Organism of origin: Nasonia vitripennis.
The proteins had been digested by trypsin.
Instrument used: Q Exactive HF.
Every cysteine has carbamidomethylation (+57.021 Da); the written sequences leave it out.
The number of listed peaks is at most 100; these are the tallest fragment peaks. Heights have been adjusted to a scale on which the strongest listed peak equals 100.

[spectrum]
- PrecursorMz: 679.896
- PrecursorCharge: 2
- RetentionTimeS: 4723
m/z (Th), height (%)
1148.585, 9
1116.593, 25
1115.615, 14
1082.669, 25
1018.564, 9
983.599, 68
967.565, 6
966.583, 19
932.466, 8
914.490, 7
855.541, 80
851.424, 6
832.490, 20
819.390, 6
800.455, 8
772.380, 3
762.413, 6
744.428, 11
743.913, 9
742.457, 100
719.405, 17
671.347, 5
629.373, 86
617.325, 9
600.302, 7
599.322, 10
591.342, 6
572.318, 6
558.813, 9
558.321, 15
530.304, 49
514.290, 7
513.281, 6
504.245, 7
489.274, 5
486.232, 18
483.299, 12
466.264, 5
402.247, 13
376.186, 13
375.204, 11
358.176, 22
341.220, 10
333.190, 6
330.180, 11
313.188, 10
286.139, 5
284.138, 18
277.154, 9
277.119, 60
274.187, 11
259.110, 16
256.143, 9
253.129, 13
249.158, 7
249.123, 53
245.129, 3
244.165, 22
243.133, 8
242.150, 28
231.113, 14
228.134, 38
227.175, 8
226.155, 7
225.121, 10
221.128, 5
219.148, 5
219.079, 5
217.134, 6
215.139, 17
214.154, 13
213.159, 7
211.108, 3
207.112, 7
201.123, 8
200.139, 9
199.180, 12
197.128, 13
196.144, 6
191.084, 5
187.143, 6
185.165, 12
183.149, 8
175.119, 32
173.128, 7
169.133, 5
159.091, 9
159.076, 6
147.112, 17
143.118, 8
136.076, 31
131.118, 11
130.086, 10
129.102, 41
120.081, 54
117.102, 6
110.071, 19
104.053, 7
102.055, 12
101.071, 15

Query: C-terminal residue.
Arginine (R).

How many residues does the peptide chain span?
It has 11 residues.

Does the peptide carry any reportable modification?
Nope.

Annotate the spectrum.
175.119  y1
274.187  y2
402.247  y3
530.304  y4
629.373  y5
742.457  y6
855.541  y7
983.599  y8
1082.669  y9
277.119  b2
376.186  b3
504.245  b4
617.325  b5
513.281  y4-NH3
259.110  b2-H2O
358.176  b3-H2O
486.232  b4-H2O
599.322  b5-H2O
600.302  b5-NH3
102.055  a1
249.123  a2
185.165  int LV-CO
199.180  int LL-CO
200.139  int VQ-CO
213.159  int LV
214.154  int QL-CO
227.175  int LL
228.134  int VQ
242.150  int QL
341.220  int VQL
375.204  int FVQ
101.071  immonium Q
120.081  immonium F

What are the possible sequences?
EFVQLLVQQVR [very strong]